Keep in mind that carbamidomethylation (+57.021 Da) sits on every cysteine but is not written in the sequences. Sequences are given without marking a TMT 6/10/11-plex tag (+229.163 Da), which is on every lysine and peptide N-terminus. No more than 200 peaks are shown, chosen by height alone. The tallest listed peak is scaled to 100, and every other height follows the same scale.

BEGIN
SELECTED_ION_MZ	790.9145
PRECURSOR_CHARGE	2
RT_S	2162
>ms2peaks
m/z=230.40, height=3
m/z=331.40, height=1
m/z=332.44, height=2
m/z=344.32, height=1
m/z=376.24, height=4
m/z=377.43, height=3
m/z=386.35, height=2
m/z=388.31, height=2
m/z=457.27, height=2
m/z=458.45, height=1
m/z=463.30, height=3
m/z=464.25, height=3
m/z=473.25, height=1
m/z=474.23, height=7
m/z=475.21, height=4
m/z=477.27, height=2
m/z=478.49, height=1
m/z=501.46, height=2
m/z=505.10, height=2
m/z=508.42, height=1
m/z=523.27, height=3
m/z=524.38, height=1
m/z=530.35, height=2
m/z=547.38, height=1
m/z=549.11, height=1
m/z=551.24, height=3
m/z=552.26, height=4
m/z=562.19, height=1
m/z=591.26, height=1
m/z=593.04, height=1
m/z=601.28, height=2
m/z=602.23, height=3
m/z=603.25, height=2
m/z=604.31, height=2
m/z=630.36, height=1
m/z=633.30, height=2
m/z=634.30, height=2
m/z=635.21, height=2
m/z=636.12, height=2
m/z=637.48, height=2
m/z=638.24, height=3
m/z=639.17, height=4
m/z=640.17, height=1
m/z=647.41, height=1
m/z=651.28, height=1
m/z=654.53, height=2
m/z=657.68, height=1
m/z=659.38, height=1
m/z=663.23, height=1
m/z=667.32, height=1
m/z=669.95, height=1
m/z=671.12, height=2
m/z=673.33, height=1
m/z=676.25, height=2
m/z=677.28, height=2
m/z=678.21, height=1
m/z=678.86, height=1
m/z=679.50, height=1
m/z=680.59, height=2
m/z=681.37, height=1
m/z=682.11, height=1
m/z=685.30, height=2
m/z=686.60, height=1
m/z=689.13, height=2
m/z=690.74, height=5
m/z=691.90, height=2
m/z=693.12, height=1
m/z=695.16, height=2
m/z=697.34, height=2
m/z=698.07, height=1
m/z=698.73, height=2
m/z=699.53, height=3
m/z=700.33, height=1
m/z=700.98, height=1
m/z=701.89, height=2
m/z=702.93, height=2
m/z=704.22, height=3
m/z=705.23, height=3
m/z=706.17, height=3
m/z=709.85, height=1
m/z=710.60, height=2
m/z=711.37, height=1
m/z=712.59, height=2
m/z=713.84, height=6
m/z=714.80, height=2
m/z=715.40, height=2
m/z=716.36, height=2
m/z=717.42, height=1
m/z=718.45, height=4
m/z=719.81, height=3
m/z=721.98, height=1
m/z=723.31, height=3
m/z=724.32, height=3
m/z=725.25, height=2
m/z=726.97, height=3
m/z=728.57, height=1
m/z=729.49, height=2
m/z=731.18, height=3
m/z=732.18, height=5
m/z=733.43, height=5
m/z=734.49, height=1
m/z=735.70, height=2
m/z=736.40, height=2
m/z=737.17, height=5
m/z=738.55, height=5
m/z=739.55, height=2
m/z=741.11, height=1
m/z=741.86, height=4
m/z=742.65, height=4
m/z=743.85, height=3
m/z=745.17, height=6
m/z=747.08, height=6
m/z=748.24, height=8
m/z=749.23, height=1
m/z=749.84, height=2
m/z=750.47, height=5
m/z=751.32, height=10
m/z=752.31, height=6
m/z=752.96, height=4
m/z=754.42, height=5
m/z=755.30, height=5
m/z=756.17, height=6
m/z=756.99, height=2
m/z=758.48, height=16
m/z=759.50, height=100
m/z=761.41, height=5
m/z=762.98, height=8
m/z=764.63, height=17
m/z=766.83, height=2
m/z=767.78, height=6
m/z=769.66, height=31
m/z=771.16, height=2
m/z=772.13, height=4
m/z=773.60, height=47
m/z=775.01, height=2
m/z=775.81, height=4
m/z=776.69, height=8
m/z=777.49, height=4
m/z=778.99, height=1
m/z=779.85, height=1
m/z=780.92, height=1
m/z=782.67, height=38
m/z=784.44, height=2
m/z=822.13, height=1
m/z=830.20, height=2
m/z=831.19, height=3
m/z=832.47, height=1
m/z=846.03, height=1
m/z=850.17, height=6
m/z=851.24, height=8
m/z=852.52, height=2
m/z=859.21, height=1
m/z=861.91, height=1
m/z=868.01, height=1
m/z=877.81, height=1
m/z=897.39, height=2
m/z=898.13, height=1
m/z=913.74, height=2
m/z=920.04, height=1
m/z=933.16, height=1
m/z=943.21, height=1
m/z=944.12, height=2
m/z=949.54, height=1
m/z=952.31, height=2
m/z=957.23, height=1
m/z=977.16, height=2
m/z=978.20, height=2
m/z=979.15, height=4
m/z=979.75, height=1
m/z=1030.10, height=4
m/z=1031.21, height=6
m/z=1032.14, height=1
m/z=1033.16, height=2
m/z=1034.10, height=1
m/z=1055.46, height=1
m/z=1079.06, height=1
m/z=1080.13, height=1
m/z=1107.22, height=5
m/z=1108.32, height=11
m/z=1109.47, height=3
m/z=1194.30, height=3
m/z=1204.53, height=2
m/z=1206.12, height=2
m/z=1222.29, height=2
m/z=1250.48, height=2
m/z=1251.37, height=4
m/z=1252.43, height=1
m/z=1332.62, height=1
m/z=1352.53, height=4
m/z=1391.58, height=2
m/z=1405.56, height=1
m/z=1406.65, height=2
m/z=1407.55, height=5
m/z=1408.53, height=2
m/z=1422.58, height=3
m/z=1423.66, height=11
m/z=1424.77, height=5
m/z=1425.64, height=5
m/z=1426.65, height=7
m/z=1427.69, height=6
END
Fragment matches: y6 = 731.18; y7 = 830.20; b3 = 551.24; b4 = 638.24; b5 = 751.32; b11 = 1406.65; a3 = 523.27; a5 = 723.31; parent-NH3^2+ = 782.67; b5 iso1 = 752.31
Best hit: TGYSLVQENGQR (0.90)
Mods: only the fixed ones
Theoretical neutral mass: 1579.8157 Da
Intensity explained: 10%
Bond coverage: 5 of 11
Organism: Homo sapiens
Observed mass: 1579.814 Da
Order not shown by the fragments: T1-Y3, Q7-Q11

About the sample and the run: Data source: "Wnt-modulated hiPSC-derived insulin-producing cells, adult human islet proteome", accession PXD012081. Sample from Homo sapiens. Experimental condition: run type: fraction series; material: hiPSC-derived pancreatic endocrine cells and adult pancreatic islets (mixed in TMT pool); extract: basic pH reversed-phase peptide fraction. Proteins were subjected to digestion with trypsin. MS2 spectra: CID, acquired on Orbitrap Fusion. Fragment masses are of low resolution, good to about 0.5 m/z.